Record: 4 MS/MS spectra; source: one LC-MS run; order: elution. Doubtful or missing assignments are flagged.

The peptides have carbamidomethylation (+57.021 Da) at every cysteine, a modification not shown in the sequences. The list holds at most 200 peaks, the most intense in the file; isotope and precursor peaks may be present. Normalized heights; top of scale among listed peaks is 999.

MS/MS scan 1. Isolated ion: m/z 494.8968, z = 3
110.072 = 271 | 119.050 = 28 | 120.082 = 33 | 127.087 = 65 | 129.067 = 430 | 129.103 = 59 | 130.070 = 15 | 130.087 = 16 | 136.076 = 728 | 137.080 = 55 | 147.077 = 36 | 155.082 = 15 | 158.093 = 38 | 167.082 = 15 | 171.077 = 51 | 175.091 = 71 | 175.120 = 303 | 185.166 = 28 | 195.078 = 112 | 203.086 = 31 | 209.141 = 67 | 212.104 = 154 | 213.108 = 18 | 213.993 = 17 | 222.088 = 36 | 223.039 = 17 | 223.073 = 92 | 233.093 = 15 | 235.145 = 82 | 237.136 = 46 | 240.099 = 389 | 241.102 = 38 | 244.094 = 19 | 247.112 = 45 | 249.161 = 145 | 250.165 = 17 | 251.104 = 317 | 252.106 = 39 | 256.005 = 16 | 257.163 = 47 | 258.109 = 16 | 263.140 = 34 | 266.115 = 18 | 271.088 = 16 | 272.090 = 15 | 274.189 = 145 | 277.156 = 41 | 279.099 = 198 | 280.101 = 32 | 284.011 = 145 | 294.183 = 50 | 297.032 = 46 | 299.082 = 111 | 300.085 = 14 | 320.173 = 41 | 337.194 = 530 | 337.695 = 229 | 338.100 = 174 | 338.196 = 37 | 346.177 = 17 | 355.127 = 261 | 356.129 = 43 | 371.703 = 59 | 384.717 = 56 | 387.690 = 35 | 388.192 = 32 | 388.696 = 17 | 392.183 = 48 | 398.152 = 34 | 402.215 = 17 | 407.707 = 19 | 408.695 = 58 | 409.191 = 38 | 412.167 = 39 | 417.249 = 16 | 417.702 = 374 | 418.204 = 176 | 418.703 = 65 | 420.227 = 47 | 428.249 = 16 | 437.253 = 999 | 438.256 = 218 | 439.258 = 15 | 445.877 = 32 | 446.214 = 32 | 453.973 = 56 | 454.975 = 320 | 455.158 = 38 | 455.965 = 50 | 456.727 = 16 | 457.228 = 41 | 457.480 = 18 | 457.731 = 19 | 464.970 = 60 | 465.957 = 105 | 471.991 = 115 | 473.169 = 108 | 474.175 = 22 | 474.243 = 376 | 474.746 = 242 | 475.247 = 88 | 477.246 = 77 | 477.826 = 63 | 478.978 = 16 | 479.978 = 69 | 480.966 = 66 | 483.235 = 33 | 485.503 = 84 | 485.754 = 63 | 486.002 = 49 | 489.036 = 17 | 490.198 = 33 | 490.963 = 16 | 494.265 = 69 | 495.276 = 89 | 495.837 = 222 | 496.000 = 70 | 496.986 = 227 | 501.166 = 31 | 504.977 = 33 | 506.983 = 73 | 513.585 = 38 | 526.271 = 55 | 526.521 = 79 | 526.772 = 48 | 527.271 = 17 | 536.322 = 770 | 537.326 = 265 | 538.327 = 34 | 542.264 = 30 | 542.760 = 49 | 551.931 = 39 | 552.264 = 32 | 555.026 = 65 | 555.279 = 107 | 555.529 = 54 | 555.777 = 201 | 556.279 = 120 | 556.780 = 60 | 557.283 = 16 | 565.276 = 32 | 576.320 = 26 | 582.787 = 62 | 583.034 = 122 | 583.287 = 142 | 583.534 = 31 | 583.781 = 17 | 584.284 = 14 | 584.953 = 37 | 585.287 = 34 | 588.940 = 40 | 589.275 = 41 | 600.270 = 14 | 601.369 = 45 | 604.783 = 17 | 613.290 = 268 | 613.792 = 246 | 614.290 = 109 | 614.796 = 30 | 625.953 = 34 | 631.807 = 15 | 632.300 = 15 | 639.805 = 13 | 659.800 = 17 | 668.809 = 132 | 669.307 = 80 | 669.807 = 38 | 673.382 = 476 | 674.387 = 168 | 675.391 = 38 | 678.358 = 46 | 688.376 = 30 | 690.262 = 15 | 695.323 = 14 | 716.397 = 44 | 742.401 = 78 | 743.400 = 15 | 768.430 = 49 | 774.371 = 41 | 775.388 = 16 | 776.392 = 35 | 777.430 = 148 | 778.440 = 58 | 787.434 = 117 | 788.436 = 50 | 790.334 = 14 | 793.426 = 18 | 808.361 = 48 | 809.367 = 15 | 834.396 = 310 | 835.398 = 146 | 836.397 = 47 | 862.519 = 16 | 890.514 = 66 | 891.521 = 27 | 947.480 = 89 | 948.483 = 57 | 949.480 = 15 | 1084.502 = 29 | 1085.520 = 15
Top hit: EQDYLCHVYVR as its M+1 isotope, 75%; or EQ(+0.98)DYLCHVYVR, 15%
From protein: Synaptobrevin homolog YKT6 (YKT6, O15498)
Taxon: Homo sapiens
Precursor neutral mass: 1481.669 Da (M+1 peak)
What each peak is (top candidate): 175.120 is y1 | 274.189 is y2 | 437.253 is y3 | 536.322 is y4 | 673.382 is y5 | 337.194 is y5^2 | 555.279 is y8^2 | 258.109 is b2 | 158.093 is y1-NH3 | 257.163 is y2-NH3 | 420.227 is y3-NH3 | 408.695 is y6-NH3^2 | 240.099 is b2-H2O | 355.127 is b3-H2O | 392.183 is internal DYL | 110.072 is Imm-H | 136.076 is Imm-Y | 137.080 is Imm-Y M+1 | 241.102 is b2-H2O M+1 | 337.695 is y5^2 M+1 | 338.196 is y5^2 M+2 | 356.129 is b3-H2O M+1 | 438.256 is y3 M+1 | 439.258 is y3 M+2 | 537.326 is y4 M+1 | 538.327 is y4 M+2 | 555.777 is y8^2 M+1 | 556.279 is y8^2 M+2 | 556.780 is y8^2 M+3 | 674.387 is y5 M+1 | 675.391 is y5 M+2

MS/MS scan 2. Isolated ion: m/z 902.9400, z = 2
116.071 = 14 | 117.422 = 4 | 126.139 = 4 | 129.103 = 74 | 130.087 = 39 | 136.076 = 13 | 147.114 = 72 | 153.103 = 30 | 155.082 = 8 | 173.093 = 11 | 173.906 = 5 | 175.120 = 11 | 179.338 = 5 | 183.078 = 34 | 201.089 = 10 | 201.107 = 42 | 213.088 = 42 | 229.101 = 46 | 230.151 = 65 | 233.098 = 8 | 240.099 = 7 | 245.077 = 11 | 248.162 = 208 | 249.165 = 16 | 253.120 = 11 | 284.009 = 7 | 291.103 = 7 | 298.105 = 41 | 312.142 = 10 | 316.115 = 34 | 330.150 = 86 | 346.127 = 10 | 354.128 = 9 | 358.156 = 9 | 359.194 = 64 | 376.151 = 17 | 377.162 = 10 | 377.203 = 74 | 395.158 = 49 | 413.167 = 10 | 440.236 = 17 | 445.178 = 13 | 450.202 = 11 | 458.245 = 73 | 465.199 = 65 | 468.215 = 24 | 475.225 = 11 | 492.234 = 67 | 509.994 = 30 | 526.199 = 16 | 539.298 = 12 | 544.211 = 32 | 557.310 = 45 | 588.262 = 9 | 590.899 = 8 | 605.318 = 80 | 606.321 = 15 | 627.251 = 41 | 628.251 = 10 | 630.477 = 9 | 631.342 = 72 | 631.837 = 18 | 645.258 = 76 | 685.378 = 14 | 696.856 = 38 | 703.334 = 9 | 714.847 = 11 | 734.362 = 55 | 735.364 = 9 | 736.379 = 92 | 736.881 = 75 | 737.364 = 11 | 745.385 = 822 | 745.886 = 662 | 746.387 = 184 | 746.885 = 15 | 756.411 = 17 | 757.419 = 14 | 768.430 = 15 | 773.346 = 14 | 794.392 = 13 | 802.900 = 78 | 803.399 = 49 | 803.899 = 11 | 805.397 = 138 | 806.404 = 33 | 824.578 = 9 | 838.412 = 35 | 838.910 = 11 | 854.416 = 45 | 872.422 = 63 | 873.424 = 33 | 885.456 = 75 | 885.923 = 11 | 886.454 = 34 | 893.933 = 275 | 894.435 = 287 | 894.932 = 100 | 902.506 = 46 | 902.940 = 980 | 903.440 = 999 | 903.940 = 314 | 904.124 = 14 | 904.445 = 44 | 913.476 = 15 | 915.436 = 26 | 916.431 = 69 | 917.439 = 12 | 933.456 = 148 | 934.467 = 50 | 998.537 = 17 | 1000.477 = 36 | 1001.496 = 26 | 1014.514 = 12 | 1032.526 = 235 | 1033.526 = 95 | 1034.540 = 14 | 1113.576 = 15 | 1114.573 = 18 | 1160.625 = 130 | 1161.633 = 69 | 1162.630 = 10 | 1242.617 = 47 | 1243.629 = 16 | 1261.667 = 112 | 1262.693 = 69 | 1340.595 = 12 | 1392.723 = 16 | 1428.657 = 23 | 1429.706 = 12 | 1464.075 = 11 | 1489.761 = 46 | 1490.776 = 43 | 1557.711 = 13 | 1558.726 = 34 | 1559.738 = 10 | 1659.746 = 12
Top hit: EADPMTKVQAELDETK, 99%
Modified residues: none
Calculated monoisotopic mass: 1803.8560 Da
From protein: Synaptobrevin homolog YKT6 (YKT6, O15498)
Taxon: Homo sapiens
Precursor neutral mass: 1803.865 Da
What each peak is: 147.114 is y1 | 248.162 is y2 | 377.203 is y3 | 492.234 is y4 | 605.318 is y5 | 734.362 is y6 | 805.397 is y7 | 933.456 is y8 | 1032.526 is y9 | 1160.625 is y10 | 1261.667 is y11 | 631.342 is y11^2 | 1392.723 is y12 | 696.856 is y12^2 | 1489.761 is y13 | 745.385 is y13^2 | 802.900 is y14^2 | 838.412 is y15^2 | 201.089 is b2 | 316.115 is b3 | 413.167 is b4 | 544.211 is b5 | 645.258 is b6 | 773.346 is b7 | 872.422 is b8 | 1000.477 is b9 | 1428.657 is b13 | 714.847 is b13^2 | 1557.711 is b14 | 129.103 is y1-H2O | 130.087 is y1-NH3 | 230.151 is y2-H2O | 359.194 is y3-H2O | 915.436 is y8-H2O | 916.431 is y8-NH3 | 1014.514 is y9-H2O | 736.379 is y13-H2O^2 | 794.392 is y14-NH3^2 | 183.078 is b2-H2O | 298.105 is b3-H2O | 395.158 is b4-H2O | 526.199 is b5-H2O | 627.251 is b6-H2O | 854.416 is b8-H2O | 173.093 is a2 | 893.933 is p-H2O^2 | 902.940 is p^2 | 201.107 is internal PM-CO | 213.088 is internal DP | 229.101 is internal PM | 233.098 is internal MT | 245.077 is internal DE | 312.142 is internal PMT-H2O | 330.150 is internal PMT | 346.127 is internal DET | 445.178 is internal DPMT | 458.245 is internal PMTK | 685.378 is internal PMTKVQ | 249.165 is y2 M+1 | 606.321 is y5 M+1 | 628.251 is b6-H2O M+1 | 735.364 is y6 M+1 | 736.881 is y13-H2O^2 M+1 | 745.886 is y13^2 M+1 | 746.387 is y13^2 M+2 | 746.885 is y13^2 M+3 | 803.399 is y14^2 M+1 | 803.899 is y14^2 M+2 | 806.404 is y7 M+1 | 838.910 is y15^2 M+1 | 873.424 is b8 M+1 | 894.435 is p-H2O^2 M+1 | 894.932 is p-H2O^2 M+2 | 903.440 is p^2 M+1 | 903.940 is p^2 M+2 | 904.445 is p^2 M+3 | 917.439 is y8-NH3 M+1 | 934.467 is y8 M+1 | 1033.526 is y9 M+1 | 1161.633 is y10 M+1 | 1162.630 is y10 M+2 | 1490.776 is y13 M+1

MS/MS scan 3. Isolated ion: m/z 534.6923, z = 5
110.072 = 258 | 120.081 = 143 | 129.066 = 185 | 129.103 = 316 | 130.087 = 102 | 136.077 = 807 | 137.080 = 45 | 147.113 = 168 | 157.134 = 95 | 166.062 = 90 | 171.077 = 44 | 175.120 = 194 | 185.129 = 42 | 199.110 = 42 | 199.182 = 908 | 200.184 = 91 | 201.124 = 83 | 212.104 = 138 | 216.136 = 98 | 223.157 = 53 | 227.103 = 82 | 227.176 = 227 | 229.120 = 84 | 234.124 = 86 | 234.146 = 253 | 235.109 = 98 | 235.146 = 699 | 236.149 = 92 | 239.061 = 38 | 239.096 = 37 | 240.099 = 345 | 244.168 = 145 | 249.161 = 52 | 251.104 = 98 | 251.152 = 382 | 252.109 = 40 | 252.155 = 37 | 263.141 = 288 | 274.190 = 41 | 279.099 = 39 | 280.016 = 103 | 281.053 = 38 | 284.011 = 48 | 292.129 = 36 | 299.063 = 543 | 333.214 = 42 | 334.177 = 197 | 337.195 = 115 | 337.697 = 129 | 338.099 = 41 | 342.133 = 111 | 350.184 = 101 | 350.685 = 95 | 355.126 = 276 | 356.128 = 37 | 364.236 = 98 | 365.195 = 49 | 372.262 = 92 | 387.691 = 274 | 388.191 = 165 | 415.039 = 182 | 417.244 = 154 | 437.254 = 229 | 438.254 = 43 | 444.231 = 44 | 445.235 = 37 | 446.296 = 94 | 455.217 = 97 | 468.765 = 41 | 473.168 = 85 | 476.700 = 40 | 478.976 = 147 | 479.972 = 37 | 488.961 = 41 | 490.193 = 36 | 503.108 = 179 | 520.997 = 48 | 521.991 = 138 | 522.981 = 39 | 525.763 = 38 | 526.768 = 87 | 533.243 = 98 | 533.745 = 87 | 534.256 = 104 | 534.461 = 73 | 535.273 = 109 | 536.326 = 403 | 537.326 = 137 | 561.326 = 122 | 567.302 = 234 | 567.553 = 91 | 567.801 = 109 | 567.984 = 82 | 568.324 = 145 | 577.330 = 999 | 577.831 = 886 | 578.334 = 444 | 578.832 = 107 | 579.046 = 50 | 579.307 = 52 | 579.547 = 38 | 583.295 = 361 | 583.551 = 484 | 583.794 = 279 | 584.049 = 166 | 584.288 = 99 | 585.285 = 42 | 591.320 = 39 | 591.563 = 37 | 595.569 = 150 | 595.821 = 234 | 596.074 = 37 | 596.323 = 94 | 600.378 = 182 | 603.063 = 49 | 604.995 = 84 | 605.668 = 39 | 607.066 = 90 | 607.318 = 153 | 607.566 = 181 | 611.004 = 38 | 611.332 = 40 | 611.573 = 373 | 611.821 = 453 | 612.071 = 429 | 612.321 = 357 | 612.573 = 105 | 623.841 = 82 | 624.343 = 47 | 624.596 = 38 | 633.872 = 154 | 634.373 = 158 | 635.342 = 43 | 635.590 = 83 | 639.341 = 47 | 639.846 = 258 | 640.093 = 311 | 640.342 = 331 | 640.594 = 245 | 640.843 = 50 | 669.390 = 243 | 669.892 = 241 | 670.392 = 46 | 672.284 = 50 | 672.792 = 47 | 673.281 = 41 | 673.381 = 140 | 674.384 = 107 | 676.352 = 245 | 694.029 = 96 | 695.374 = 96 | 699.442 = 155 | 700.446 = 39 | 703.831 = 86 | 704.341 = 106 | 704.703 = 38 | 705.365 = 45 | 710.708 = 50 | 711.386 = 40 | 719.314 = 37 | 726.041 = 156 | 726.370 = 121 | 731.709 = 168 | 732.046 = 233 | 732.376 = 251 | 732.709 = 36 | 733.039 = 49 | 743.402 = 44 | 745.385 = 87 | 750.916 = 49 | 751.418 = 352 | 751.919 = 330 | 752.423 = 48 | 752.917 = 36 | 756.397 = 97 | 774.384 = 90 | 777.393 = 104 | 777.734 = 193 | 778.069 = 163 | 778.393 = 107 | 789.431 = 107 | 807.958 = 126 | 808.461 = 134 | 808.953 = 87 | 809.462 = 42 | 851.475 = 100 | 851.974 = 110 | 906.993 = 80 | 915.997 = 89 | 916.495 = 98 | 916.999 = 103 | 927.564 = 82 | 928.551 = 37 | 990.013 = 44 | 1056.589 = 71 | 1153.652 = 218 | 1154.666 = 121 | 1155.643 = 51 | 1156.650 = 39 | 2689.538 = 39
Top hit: IILHNTM(+15.99)ESLLERGEKLDDLVSK, 99%
Modified residues: oxidation on M7
Calculated monoisotopic mass: 2668.4106 Da
From protein: Synaptobrevin homolog YKT6 (YKT6, O15498)
Taxon: Homo sapiens
Precursor neutral mass: 2668.425 Da
What each peak is: 147.113 is y1 | 234.146 is y2 | 333.214 is y3 | 446.296 is y4 | 561.326 is y5 | 676.352 is y6 | 789.431 is y7 | 751.418 is y13^2 | 807.958 is y14^2 | 851.475 is y15^2 | 567.984 is y15^3 | 915.997 is y16^2 | 611.004 is y16^3 | 731.709 is y19^3 | 777.393 is y20^3 | 227.176 is b2 | 129.103 is y1-H2O | 130.087 is y1-NH3 | 216.136 is y2-H2O | 906.993 is y16-H2O^2 | 199.182 is a2 | 110.072 is Imm-H | 200.184 is a2 M+1 | 732.046 is y19^3 M+1 | 732.376 is y19^3 M+2 | 732.709 is y19^3 M+3 | 751.919 is y13^2 M+1 | 752.423 is y13^2 M+2 | 777.734 is y20^3 M+1 | 778.069 is y20^3 M+2 | 808.461 is y14^2 M+1 | 851.974 is y15^2 M+1 | 916.495 is y16^2 M+1 | 916.999 is y16^2 M+2

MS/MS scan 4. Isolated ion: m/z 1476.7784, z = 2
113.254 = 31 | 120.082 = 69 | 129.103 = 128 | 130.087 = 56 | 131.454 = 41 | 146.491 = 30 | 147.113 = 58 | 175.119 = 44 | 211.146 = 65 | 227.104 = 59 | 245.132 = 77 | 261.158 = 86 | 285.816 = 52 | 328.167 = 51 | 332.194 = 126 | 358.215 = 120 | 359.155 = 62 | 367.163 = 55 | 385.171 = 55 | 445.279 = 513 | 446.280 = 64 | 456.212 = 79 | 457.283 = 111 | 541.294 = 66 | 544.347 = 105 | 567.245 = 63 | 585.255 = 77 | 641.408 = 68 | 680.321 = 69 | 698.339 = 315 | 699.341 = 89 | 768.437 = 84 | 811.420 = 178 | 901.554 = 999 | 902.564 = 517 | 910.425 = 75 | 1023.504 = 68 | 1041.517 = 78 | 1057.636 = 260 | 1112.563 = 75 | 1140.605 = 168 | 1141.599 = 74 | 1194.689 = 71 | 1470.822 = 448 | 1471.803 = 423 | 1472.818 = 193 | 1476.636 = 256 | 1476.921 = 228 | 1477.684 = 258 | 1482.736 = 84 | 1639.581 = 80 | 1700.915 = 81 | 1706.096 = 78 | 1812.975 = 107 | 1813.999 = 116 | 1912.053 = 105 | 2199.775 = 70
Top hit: LPESAAELTEVLNDPNMAGVPFLVLANK, 90%
Modified residues: none
Calculated monoisotopic mass: 2951.5314 Da
From protein: ADP-ribosylation factor-like protein 11 (ARL11, Q969Q4)
Taxon: Homo sapiens
Precursor neutral mass: 2951.542 Da
What each peak is: 147.113 is y1 | 261.158 is y2 | 332.194 is y3 | 445.279 is y4 | 544.347 is y5 | 901.554 is y8 | 1057.636 is y10 | 1470.822 is y14 | 1812.975 is y17 | 1912.053 is y18 | 211.146 is b2 | 698.339 is b7 | 811.420 is b8 | 1041.517 is b10 | 1482.736 is b14 | 129.103 is y1-H2O | 130.087 is y1-NH3 | 1023.504 is b10-H2O | 227.104 is internal PE | 358.215 is internal PFL | 359.155 is internal ESAA | 385.171 is internal PESA | 456.212 is internal PESAA | 457.283 is internal VPFL | 585.255 is internal PESAAE | 641.408 is internal PFLVLA | 120.082 is Imm-F | 446.280 is y4 M+1 | 699.341 is b7 M+1 | 902.564 is y8 M+1

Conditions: The origin of the sample is Homo sapiens. Digestion of the proteins employed trypsin. Ions fragmented via HCD.